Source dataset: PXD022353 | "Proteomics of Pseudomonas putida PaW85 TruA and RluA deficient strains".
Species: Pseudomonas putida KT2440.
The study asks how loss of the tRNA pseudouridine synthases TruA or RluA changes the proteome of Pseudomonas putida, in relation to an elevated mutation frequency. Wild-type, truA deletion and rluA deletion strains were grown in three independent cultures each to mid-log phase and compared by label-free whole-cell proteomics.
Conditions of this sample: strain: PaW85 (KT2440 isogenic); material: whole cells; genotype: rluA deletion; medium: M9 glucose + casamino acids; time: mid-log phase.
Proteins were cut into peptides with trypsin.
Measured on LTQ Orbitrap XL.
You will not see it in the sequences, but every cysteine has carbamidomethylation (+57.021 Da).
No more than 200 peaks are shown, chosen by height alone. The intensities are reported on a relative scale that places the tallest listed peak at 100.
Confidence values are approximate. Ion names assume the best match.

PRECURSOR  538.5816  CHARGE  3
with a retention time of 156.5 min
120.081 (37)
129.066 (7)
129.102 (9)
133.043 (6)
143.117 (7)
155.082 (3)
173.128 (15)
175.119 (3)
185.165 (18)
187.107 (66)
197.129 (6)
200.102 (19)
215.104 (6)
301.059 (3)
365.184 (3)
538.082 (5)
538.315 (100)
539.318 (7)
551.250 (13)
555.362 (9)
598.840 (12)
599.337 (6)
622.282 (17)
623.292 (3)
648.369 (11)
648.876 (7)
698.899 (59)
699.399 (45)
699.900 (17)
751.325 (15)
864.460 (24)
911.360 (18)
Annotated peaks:
mz,ion
120.081,Imm-F
129.066,b2+
129.102,y1-H2O+
133.043,Imm-C(cam)
200.102,b3+
365.184,y3+
551.250,y5+
622.282,y6+
751.325,y7+
911.360,y8+
Top candidate: GAAVGSLFCEAGESMK, probability 90%
Chemical formula: C67H108N18O24S2
Mass error: +0.3 ppm
Explained intensity: 25%
Cleavages seen: 7 of 15
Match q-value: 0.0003
From protein: N-acetyl-gamma-glutamyl-phosphate reductase 1 (argC1, Q88QQ6)
Location: 187-202
Organism: Pseudomonas putida
Residues whose order the peaks leave open: G1-A2, V4-F8, G12-E13, S14-K16